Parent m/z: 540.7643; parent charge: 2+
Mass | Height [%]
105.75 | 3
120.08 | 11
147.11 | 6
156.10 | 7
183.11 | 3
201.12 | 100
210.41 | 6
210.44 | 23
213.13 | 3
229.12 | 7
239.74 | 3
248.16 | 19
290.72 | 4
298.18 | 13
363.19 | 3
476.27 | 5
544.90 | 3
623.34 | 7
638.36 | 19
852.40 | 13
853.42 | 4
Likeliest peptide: DINDFLDTK
Match probability: 99%
Formula: C47H73N11O18
Error: +0.5 ppm
Share of listed intensity explained: 65%
Cleavages seen: 6 of 8
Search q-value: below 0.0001
Source protein: Ribonucleoside-diphosphate reductase subunit alpha (nrdE, P50620)
Organism: Bacillus subtilis
Fragment annotation:
y(1) +K	147.11
y(2) +T	248.16
y(3) +D	363.19
y(4) +L	476.27
y(5) +F	623.34
y(7) +ND	852.40
b(2) +DI	229.12
a(2)	201.12
imm(F)	120.08

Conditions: Organism(s): Bacillus subtilis subsp. subtilis str. 168. Proteins were digested with trypsin. Data were collected on Q Exactive.